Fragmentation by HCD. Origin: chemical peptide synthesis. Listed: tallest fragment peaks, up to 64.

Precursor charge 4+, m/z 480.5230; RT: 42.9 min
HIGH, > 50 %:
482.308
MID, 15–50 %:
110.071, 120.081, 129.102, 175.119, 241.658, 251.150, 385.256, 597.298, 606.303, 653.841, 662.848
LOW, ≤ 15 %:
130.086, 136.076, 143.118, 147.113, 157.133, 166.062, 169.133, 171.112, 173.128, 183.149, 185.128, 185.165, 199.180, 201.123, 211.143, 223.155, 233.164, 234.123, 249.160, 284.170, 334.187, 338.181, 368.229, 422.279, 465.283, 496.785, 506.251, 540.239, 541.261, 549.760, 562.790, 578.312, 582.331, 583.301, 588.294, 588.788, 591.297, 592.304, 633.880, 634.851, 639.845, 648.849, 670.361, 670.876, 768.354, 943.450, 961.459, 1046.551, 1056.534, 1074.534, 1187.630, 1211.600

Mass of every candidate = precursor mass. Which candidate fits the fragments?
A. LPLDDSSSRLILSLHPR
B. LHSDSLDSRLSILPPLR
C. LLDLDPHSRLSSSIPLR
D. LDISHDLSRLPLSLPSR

Option B. For the b and y ions, the match counts are 3 for A, 15 for B, 3 for C and 2 for D.

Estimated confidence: 0.99
Peak annotations: 175.12 (y1) | 385.26 (y3) | 482.31 (y4) | 241.66 (y4(2+)) | 633.88 (y11(2+)) | 251.15 (b2) | 338.18 (b3) | 540.24 (b5) | 768.35 (b7) | 506.25 (b9(2+)) | 562.79 (b10(2+)) | 1211.60 (b11) | 606.30 (b11(2+)) | 662.85 (b12(2+)) | 582.33 (b16(3+)) | 368.23 (y3-NH3) | 465.28 (y4-NH3) | 597.30 (b11-H2O(2+)) | 653.84 (b12-H2O(2+)) | 223.16 (a2) | 173.13 (int SL-CO) | 183.15 (int LP-CO) | 201.12 (int SL) | 211.14 (int LP) | 110.07 (Imm-H)